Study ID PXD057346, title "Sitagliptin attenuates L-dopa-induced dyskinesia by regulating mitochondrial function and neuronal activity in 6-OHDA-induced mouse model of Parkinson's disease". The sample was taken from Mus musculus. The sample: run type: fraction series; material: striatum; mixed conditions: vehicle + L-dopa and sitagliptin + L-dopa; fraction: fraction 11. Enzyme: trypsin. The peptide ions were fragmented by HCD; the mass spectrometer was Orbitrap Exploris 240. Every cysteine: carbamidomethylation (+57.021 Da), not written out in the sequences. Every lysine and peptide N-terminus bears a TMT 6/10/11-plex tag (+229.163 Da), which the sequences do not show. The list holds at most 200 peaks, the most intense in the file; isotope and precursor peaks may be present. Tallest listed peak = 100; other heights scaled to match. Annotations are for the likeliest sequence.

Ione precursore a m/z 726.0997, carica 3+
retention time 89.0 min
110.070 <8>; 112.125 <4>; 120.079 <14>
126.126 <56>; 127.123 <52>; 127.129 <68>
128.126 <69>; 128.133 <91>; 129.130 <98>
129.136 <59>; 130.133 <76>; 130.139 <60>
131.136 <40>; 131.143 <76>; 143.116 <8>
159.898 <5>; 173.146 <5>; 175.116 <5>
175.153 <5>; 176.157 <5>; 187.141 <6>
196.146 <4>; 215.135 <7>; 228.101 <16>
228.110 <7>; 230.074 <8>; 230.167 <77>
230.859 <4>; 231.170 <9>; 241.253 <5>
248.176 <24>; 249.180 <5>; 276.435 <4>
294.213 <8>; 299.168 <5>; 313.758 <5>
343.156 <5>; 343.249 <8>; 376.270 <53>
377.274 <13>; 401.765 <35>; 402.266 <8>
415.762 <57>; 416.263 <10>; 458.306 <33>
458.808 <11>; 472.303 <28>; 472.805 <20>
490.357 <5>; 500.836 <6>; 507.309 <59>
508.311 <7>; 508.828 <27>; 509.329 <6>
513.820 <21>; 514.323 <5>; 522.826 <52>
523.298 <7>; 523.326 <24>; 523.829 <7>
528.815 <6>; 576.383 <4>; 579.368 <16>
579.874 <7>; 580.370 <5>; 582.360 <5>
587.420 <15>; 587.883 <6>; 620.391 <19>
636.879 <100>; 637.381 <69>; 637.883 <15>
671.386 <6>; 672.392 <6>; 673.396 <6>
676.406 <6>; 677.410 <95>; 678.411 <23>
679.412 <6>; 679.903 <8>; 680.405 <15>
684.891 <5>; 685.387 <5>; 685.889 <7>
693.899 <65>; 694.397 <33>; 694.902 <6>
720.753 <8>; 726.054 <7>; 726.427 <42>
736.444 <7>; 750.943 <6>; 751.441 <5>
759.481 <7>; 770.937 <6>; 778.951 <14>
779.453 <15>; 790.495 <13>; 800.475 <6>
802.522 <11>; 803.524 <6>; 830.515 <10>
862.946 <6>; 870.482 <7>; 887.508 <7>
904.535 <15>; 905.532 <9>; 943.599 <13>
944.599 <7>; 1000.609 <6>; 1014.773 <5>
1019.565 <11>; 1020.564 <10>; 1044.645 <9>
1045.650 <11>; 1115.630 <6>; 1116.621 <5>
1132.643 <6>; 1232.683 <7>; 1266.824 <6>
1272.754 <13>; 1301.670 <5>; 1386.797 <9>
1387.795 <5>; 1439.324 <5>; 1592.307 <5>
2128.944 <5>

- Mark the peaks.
  m/z 376.270: y1
m/z 507.309: y2
m/z 620.391: y3
m/z 677.410: y4
m/z 790.495: y5
m/z 904.535: y6
m/z 1019.565: y7
m/z 1132.643: y8
m/z 587.420: b1
m/z 294.213: b1++
m/z 830.515: b3
m/z 415.762: b3++
m/z 943.599: b4
m/z 472.303: b4++
m/z 1044.645: b5
m/z 522.826: b5++
m/z 579.368: b6++
m/z 1272.754: b7
m/z 636.879: b7++
m/z 1386.797: b8
m/z 693.899: b8++
m/z 778.951: b10++
m/z 887.508: y6-NH3
m/z 513.820: b5-H2O++
m/z 684.891: b8-H2O++
m/z 802.522: a3
m/z 187.141: int LT-CO
m/z 215.135: int LT
m/z 230.074: int N[Deamidated]N
m/z 343.156: int IN[Deamidated]N
m/z 230.167: intact tag
m/z 126.126: reporter
m/z 127.123: reporter
m/z 127.129: reporter
m/z 128.126: reporter
m/z 128.133: reporter
m/z 129.130: reporter
m/z 129.136: reporter
m/z 130.133: reporter
m/z 130.139: reporter
m/z 131.136: reporter
m/z 131.143: reporter
m/z 231.170: intact tag M+1
m/z 377.274: y1 M+1
m/z 416.263: b3++ M+1
m/z 472.805: b4++ M+1
m/z 508.311: y2 M+1
m/z 514.323: b5-H2O++ M+1
m/z 523.326: b5++ M+1
m/z 523.829: b5++ M+2
m/z 579.874: b6++ M+1
m/z 637.381: b7++ M+1
m/z 637.883: b7++ M+2
m/z 678.411: y4 M+1
m/z 679.412: y4 M+2
m/z 685.387: b8-H2O++ M+1
m/z 685.889: b8-H2O++ M+2
m/z 694.397: b8++ M+1
m/z 694.902: b8++ M+2
m/z 779.453: b10++ M+1
m/z 803.524: a3 M+1
m/z 905.532: y6 M+1
m/z 944.599: b4 M+1
m/z 1020.564: y7 M+1
m/z 1387.795: b8 M+1

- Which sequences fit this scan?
  KGWLTIN[Deamidated]NIGIMK
Assignment confidence: 99%
Next best: none in contention

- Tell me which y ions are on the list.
  y1, y2, y3, y4, y5, y6, y7 and y8.

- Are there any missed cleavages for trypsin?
  Count: 1. Location: after K1.